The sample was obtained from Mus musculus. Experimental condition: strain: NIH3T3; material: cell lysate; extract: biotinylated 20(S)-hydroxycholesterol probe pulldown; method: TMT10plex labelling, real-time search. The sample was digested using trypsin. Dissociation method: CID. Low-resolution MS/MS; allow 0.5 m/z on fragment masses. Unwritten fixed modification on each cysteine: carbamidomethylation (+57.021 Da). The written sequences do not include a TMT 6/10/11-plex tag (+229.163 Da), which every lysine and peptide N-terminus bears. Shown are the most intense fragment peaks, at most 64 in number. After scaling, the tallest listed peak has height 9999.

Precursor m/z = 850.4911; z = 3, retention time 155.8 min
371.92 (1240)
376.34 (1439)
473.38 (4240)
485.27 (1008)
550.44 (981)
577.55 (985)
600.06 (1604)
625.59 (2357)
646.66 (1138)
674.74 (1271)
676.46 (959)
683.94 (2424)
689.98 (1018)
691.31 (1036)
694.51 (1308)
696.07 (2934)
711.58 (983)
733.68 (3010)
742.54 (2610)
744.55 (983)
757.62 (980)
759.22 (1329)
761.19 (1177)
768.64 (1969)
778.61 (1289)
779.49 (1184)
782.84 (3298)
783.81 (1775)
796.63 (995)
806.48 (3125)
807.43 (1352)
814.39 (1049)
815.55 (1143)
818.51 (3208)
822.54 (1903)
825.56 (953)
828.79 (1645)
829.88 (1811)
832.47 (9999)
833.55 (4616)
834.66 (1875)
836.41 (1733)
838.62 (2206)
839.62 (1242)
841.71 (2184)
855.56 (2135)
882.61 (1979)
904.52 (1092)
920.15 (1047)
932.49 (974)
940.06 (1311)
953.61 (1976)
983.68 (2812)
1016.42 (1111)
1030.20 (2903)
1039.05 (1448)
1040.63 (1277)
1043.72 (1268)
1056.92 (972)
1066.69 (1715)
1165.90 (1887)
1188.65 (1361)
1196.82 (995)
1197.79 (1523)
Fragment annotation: 376.34 is y1 | 473.38 is y2 | 711.58 is y4 | 768.64 is y5 | 882.61 is y6 | 953.61 is y7 | 1066.69 is y8 | 1165.90 is y9 | 676.46 is y11^2 | 904.52 is y16^2 | 940.06 is y17^2 | 742.54 is b5 | 855.56 is b6 | 983.68 is b7 | 1040.63 is b8 | 600.06 is b10^2 | 920.15 is b17^2 | 694.51 is y4-NH3 | 733.68 is b13-H2O^2 | 485.27 is b3 or y12^3
Possible sequences:
#1 AALWALQGGTSVVIANGTHPK (confidence 0.99)
Calculated mass: 2548.4531 Da | Error: -0.7 ppm | Explained intensity: 31% | Source protein: Delta-1-pyrroline-5-carboxylate synthase (Aldh18a1, Q9Z110)